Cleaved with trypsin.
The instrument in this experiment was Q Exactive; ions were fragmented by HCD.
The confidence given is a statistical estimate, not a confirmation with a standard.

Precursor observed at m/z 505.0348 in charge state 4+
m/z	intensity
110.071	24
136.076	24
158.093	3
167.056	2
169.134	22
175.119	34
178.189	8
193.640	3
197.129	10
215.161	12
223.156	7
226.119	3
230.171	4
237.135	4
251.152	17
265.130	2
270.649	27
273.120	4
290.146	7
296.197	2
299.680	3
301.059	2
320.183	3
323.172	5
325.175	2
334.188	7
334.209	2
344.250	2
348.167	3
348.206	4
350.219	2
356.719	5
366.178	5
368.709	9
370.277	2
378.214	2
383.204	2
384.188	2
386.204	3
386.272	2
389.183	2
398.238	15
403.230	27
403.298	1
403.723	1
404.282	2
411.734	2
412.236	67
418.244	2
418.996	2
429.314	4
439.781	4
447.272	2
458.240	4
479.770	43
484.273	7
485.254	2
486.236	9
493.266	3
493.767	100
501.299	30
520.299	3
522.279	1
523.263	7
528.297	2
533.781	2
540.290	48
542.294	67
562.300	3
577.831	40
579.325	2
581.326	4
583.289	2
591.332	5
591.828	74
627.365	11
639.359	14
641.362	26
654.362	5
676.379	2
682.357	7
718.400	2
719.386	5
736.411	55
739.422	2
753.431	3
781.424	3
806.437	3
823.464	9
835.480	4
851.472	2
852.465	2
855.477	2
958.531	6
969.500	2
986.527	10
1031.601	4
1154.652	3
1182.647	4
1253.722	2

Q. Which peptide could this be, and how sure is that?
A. [TMT6plex]-RDPPQYPVVPVHLDR (firm)

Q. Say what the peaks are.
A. 110.07 -> imm H; 136.08 -> imm Y; 158.09 -> y1-NH3; 169.13 -> PV-CO internal; 175.12 -> y1; 193.64 -> b1++; 197.13 -> PV internal; 226.12 -> PQ internal; 230.17 -> cleaved tag; 237.14 -> VH internal; 251.15 -> b2++; 270.65 -> y4++; 273.12 -> y2-NH3; 290.15 -> y2; 296.20 -> PVV internal; 299.68 -> b3++; 320.18 -> y5++; 323.17 -> PPQ internal; 334.19 -> PVH internal; 348.21 -> b4++; 350.22 -> VHL internal; 366.18 -> HLD internal; 368.71 -> y6++; 386.20 -> y3-NH3; 386.27 -> b1; 389.18 -> PQY internal; 403.23 -> y3; 403.72 -> b5-NH3++; 412.24 -> b5++; 418.24 -> y7++; 447.27 -> PVHL internal; 484.27 -> b2-NH3; 485.25 -> b6-NH3++; 486.24 -> PPQY internal; 493.77 -> b6++; 501.30 -> b2; 522.28 -> y4-H2O; 523.26 -> y4-NH3; 533.78 -> b7-NH3++; 540.29 -> y4; 542.29 -> b7++; 562.30 -> PVHLD internal; 581.33 -> b3-NH3; 583.29 -> PPQYP internal; 591.83 -> b8++; 639.36 -> y5; 641.36 -> b9++; 682.36 -> PPQYPV internal; 718.40 -> y6-H2O; 719.39 -> y6-NH3; 736.41 -> y6; 739.42 -> b11++; 806.44 -> b5-NH3; 823.46 -> b5; 835.48 -> y7; 958.53 -> a6; 969.50 -> b6-NH3; 986.53 -> b6; 1031.60 -> y9; 1154.65 -> a8; 1182.65 -> b8

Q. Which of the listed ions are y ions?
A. y1, y2, y3, y4, y5, y6, y7 and y9.